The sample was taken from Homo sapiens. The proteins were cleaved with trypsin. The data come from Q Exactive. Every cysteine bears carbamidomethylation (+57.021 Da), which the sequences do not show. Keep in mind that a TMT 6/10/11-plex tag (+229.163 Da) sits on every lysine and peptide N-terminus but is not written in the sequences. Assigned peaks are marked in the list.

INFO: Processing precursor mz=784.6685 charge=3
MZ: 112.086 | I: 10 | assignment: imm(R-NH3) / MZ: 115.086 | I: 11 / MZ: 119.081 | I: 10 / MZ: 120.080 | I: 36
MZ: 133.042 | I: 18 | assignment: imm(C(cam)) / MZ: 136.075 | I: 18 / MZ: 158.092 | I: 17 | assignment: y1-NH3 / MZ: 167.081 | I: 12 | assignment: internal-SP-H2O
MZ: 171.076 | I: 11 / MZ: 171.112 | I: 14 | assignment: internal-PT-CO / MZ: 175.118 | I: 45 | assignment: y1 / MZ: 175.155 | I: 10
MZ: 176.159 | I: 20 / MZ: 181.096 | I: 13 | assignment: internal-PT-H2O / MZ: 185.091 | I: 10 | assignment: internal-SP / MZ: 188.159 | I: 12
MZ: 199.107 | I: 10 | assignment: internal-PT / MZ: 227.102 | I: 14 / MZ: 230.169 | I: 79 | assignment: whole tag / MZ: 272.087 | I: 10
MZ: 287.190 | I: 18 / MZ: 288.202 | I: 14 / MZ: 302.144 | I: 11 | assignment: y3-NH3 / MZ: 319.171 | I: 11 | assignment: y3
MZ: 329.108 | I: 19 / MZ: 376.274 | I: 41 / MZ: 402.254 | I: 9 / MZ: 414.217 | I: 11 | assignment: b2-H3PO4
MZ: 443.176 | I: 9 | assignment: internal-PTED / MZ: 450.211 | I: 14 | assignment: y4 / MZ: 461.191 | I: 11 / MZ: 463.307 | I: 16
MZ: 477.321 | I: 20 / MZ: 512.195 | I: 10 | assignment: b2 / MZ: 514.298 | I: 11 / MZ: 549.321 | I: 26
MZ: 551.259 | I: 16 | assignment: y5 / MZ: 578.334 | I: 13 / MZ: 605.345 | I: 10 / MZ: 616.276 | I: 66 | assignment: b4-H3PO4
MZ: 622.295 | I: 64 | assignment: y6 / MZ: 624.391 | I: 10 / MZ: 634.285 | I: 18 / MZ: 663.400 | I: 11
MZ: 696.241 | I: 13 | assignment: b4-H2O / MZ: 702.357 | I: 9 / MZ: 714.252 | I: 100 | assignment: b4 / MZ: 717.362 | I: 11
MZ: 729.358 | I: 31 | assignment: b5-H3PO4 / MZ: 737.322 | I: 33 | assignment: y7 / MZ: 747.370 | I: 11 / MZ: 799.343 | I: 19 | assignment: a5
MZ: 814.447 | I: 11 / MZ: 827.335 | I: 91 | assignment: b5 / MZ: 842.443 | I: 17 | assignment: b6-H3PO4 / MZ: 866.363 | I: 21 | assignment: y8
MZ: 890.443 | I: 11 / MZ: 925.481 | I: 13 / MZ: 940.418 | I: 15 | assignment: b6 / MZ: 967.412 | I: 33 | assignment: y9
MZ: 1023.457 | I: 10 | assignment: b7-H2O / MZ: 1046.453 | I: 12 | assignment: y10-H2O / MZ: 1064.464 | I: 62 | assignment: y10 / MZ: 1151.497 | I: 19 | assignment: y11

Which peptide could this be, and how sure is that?
S(ph)DSDLLTCSPTEDATMGSR 0.95

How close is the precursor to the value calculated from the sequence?
Error -1.0 ppm vs. calculated m/z 784.6693.

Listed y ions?
y1, y3, y4, y5, y6, y7, y8, y9, y10 and y11.

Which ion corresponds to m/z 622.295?
The peak at m/z 622.295 comes from y6, that is, the last 6 residues (ATMGSR), charge 1+.